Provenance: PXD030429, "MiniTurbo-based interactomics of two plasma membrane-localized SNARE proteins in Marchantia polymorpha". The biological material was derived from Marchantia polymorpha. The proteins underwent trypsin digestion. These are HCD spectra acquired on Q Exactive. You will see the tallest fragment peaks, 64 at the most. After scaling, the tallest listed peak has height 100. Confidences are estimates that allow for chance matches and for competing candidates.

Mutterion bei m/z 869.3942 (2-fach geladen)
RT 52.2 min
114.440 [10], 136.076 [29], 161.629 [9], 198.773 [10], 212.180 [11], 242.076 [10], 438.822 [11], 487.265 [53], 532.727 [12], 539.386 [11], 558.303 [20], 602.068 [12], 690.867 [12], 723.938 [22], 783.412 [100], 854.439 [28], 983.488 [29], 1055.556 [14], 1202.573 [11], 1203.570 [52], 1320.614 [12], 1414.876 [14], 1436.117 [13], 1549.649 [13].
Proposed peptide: GSDAGFGYEAPQAPSQR (good)
Mods: none | Monoisotopic mass: 1736.7754 Da | Mass error: -0.9 ppm | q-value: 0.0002 | Measured neutral mass: 1736.774 Da | Residues the ladder does not order: G1-F6, G7-Y8, P11-Q12, P14-R17
Peaks accounted for: 487.265 = y4 | 558.303 = y5 | 783.412 = y7 | 854.439 = y8 | 983.488 = y9 | 1203.570 = y11 | 242.076 = b3-H2O | 136.076 = immonium Y